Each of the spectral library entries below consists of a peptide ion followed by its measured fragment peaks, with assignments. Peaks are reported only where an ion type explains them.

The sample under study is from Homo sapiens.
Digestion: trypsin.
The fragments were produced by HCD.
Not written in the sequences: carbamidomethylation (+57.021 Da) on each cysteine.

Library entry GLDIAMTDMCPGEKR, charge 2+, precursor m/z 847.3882
```text
102.055/1323 = imm(E)
143.118/1685 = a2
171.112/1733 = b2
175.119/3456 = y1
185.128/640 = internal IA
201.123/1987 = internal LD-CO
217.081/494 = internal TD
229.118/1847 = internal LD
258.144/437 = a3
286.139/10000 = b3
300.154/814 = internal DIA
303.213/2092 = y2
371.228/2334 = a4
399.223/1637 = b4
442.265/2020 = a5
470.260/2688 = b5
573.303/659 = a6
586.329/4052 = y5
601.301/889 = b6
612.761/1169 = y10++
648.280/1336 = y11++
702.347/464 = b7
704.820/1262 = y12++
746.359/2262 = y6
762.334/898 = y13++
877.399/2903 = y7
992.423/3106 = y8
1093.474/5330 = y9
1224.515/4835 = y10
1295.551/5145 = y11
```
How sure: 0.99